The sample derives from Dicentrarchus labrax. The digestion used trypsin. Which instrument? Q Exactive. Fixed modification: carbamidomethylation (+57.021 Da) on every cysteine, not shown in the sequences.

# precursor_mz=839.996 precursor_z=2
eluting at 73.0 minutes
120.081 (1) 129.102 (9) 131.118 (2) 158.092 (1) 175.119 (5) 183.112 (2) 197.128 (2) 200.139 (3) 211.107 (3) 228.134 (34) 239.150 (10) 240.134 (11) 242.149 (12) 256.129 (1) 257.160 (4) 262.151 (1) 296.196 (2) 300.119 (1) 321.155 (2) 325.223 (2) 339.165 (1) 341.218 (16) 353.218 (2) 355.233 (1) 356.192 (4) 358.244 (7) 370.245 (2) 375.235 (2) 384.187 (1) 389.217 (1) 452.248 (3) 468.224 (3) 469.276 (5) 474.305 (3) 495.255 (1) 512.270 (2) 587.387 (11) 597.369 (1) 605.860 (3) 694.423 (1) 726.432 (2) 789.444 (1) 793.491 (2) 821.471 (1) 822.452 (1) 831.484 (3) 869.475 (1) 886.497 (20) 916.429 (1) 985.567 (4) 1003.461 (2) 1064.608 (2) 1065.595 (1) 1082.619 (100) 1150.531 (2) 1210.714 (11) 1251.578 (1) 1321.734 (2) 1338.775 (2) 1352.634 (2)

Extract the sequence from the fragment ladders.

The precursor at m/z 839.996 with charge 2+ has a neutral mass of 1677.977 Da.

Stepping through the y ions from the C-terminus, beginning from water plus a proton (19.018):
y1 175.119: +156.101 = R
y2 262.151: +87.032 = S
y3 375.235: +113.084 = L/I
y4 474.305: +99.070 = V
y5 587.387: +113.082 = L/I
y7 789.444: +202.057 = a mass that would fit D + S
y8 886.497: +97.053 = P
y9 985.567: +99.070 = V
y10 1082.619: +97.052 = P
y11 1210.714: +128.095 = K
y12 1338.775: +128.061 = Q
Remaining mass between the last y ion and MH+: 340.21 = an unassigned stretch

b ions in order from the N-terminus, measured from a proton (1.007):
b2 228.134: +227.127 = a mass that would fit A + R, or L/I + N, or Q + V
b3 341.218: +113.084 = L/I
b4 469.276: +128.058 = Q
b5 597.369: +128.093 = K
b6 694.423: +97.054 = P
b7 793.491: +99.068 = V

Together the steps give <227.127>LQKPVP<202.057>LVLSR, with each open stretch written as its mass. L stands for leucine or isoleucine, which have the same mass.

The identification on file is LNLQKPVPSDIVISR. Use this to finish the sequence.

227.127 = LN (calculated 227.127)
202.057 = SD (calculated 202.059)
The peptide's calculated mass is 1677.978 Da.

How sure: 99%
Assignments: y1 175.119; y2 262.151; y3 375.235; y4 474.305; y5 587.387; y7 789.444; y8 886.497; y9 985.567; y10 1082.619; y11 1210.714; y11++ 605.860; y12 1338.775; y13++ 726.432; b2 228.134; b3 341.218; b4 469.276; b5 597.369; b6 694.423; b7 793.491; y1-NH3 158.092; y8-NH3 869.475; y10-H2O 1064.608; y10-NH3 1065.595; y12-NH3 1321.734; b2-NH3 211.107; b4-NH3 452.248; a2 200.139; precursor-NH3++ 831.484; PV internal 197.128; LQ internal 242.149; QK internal 257.160; PSD internal 300.119; KPV internal 325.223; NLQ internal 356.192; LQK internal 370.245; PSDIV internal 512.270